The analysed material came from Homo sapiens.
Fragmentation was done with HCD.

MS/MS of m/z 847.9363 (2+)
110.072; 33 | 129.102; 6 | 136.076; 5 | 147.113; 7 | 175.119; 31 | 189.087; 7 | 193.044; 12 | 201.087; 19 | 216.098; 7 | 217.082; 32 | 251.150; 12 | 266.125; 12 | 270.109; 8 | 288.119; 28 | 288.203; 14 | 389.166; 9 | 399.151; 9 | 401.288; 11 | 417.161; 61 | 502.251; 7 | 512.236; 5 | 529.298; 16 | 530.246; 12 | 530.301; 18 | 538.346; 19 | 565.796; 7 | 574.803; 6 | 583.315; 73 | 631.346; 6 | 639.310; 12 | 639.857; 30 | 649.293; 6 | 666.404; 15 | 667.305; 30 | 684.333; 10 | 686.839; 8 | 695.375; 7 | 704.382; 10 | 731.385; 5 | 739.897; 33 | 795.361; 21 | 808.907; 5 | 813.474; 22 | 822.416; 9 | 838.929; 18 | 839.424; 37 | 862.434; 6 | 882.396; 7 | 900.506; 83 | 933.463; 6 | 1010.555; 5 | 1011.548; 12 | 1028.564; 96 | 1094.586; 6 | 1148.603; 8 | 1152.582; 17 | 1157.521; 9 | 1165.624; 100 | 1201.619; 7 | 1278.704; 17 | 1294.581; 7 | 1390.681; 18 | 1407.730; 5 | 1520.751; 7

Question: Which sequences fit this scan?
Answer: SEAEIHQSFQHLLR (prob. 0.99)

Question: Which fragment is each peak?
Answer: y1 +R = 175.12, y2 +L = 288.20, y3 +L = 401.29, y4 +H = 538.35, y5 +Q = 666.40, y6 +F = 813.47, y7 +S = 900.51, y8 +Q = 1028.56, y9 +H = 1165.62, y9^2 = 583.32, y10 +I = 1278.70, y10^2 = 639.86, y11^2 +E = 704.38, y12^2 +A = 739.90, b2 +SE = 217.08, b3 +A = 288.12, b4 +E = 417.16, b5 +I = 530.25, b6 +H = 667.31, b7 +Q = 795.36, b8 +S = 882.40, b10 +FQ = 1157.52, b11 +H = 1294.58, b13 +LL = 1520.75, y8-H2O = 1010.56, y9-NH3 = 1148.60, y9-NH3^2 = 574.80, y10-NH3^2 = 631.35, y11-H2O^2 = 695.38, y12-NH3^2 = 731.39, b3-H2O = 270.11, b4-H2O = 399.15, b5-H2O = 512.24, b6-H2O = 649.29, a2 = 189.09, a4 = 389.17, a5 = 502.25, a6 = 639.31, parent-H2O^2 = 838.93, parent-NH3^2 = 839.42, int. EA = 201.09, int. QS = 216.10, int. IH = 251.15, int. HQ = 266.13, Imm-H = 110.07

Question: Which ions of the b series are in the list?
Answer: b2, b3, b4, b5, b6, b7, b8, b10, b11 and b13.